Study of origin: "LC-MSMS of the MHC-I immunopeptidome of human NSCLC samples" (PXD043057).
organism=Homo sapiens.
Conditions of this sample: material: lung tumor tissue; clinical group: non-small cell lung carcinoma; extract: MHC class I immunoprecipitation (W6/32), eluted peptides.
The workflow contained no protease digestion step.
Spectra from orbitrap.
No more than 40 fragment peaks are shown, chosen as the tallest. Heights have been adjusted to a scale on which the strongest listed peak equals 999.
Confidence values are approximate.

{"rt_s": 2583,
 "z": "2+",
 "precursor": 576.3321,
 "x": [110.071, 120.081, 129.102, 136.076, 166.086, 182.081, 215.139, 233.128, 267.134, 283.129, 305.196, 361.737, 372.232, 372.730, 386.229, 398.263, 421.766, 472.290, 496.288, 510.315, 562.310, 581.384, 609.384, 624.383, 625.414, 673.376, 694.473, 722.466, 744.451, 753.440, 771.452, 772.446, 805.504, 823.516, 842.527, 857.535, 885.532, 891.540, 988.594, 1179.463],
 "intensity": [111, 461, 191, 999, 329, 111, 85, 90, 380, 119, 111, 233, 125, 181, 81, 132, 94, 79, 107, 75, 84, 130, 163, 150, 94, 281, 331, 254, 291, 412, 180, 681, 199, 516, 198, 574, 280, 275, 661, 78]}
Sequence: YPQRKVITF, 0.99
Modifications: none; Calculated monoisotopic mass: 1150.6499 Da; Error: -0.2 ppm; Intensity explained: 59%; Bond coverage: 6 of 8; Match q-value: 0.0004; Protein: Hypoxia up-regulated protein 1 (HYOU1, Q9Y4L1); Protein positions: 476-484; Measured neutral mass: 1150.650 Da
Ions assigned:
* 120.081 = immonium F
* 136.076 = immonium Y
* 166.086 = y_1
* 215.139 = int IT
* 233.128 = a_2
* 267.134 = y_2
* 510.315 = int PQRK
* 609.384 = int PQRKV
* 673.376 = b_5
* 722.466 = int PQRKVI
* 744.451 = a_6
* 772.446 = b_6
* 857.535 = a_7
* 885.532 = b_7
* 891.540 = y_7
* 988.594 = y_8